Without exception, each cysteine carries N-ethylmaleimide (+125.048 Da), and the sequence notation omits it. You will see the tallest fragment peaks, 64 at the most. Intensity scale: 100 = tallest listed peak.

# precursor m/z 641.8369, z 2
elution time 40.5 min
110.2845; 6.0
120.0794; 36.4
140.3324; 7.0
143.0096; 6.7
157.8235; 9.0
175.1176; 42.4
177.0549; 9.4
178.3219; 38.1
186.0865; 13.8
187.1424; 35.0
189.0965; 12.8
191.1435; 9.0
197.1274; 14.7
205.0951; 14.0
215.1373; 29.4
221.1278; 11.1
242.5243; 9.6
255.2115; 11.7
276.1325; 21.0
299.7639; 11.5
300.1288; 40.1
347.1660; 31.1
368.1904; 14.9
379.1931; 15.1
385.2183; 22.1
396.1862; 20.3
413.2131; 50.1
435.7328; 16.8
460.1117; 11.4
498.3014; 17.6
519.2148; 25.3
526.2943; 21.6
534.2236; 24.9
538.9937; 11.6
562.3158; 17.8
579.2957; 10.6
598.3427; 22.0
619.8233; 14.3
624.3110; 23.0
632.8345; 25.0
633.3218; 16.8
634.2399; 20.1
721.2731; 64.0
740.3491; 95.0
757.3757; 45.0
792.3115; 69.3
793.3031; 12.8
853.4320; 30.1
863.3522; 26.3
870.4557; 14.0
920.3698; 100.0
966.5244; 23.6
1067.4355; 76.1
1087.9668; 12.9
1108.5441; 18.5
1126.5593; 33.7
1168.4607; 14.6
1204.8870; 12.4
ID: GGGQIIPTCRR [0.90]
Explained intensity: 35%
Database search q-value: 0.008
Residues the ladder does not order: G1-Q4, P7-R10
Fragment assignments:
ion	m/z
y(1)	175.1176
b(4)	300.1288
y(5) 2+	379.1931
a(5)	385.2183
b(5)-NH3	396.1862
b(5)	413.2131
y(6) 2+	435.7328
a(6)	498.3014
b(6)	526.2943
prec-H2O 2+	632.8345
prec-NH3 2+	633.3218
y(5)-NH3	740.3491
y(5)	757.3757
y(6)-NH3	853.4320
y(6)	870.4557
y(7)-NH3	966.5244
b(10)	1108.5441
Looks chimeric with: ITFGAASDGDGDR/2 at m/z 641.29, with b(2) 215.1373, y(3) 347.1660, y(5) 519.2148, y(6) 634.2399, y(7) 721.2731, y(8) 792.3115, y(10) 920.3698, y(11) 1067.4355

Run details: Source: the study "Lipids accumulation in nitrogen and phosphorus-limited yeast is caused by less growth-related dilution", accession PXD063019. Organisms in this study: Yarrowia lipolytica and Rhodotorula toruloides. Sample conditions: strain: IFO0880; material: cells; method: label-free data-dependent acquisition, Orbitrap Fusion Lumos. Digestion of the proteins employed trypsin. Which fragmentation method? HCD.